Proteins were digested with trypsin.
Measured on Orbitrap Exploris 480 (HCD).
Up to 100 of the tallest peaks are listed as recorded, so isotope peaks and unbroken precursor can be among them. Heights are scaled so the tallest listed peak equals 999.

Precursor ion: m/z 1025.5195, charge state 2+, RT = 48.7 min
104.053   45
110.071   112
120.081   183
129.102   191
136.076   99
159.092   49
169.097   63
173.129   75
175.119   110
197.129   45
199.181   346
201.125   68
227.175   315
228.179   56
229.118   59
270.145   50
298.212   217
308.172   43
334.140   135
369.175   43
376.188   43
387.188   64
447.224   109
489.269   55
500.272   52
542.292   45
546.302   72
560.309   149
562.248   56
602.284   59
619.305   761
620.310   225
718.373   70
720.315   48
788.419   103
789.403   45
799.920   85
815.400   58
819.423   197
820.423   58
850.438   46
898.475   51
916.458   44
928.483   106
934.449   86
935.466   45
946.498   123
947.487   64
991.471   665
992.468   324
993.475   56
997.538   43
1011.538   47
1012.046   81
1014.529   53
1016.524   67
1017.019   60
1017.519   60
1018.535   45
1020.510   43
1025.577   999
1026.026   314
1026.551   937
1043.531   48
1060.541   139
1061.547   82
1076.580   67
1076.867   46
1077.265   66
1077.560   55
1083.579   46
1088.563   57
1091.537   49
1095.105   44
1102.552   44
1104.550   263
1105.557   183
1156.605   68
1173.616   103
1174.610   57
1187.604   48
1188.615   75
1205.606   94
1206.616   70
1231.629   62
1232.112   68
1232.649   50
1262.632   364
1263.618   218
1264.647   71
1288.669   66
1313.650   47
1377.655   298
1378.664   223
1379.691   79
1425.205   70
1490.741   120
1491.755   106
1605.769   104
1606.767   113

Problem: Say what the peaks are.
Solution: [(104.053, "M immonium"), (120.081, "F immonium"), (173.129, "int TV-CO"), (175.119, "y1"), (197.129, "int VP"), (199.181, "a2"), (201.125, "int TV"), (227.175, "b2"), (228.179, "b2 isotope"), (229.118, "int DL"), (298.212, "b3"), (334.140, "int AFD"), (376.188, "int FDL"), (387.188, "int LDGT"), (447.224, "int IAFD"), (542.292, "b5-H2O"), (560.309, "b5"), (602.284, "y5-NH3"), (619.305, "y5"), (620.310, "y5 isotope"), (718.373, "y6"), (788.419, "b7"), (819.423, "y7"), (820.423, "y7 isotope"), (928.483, "b9-H2O"), (934.449, "y8"), (946.498, "b9"), (991.471, "y9"), (992.468, "y9 isotope"), (993.475, "y9 2nd isotope"), (1016.524, "prec-H2O++"), (1017.019, "prec-H2O++ isotope"), (1017.519, "prec-H2O++ 2nd isotope"), (1104.550, "y10"), (1105.557, "y10 isotope"), (1187.604, "y11-H2O"), (1205.606, "y11"), (1206.616, "y11 isotope"), (1231.629, "b12"), (1262.632, "y12"), (1377.655, "y13"), (1378.664, "y13 isotope"), (1490.741, "y14"), (1491.755, "y14 isotope"), (1605.769, "y15"), (1606.767, "y15 isotope")]

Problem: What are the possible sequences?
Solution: LIAFDLDGTIGDTVPMCIR
Confidence: very high

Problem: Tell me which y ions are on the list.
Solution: y1, y5, y6, y7, y8, y9, y10, y11, y12, y13, y14 and y15.

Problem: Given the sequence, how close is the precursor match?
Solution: The calculated value is m/z 1025.5210, and the resulting error is -1.5 ppm.

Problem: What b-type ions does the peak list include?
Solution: b2, b3, b5, b7, b9 and b12.

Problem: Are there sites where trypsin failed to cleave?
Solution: Zero.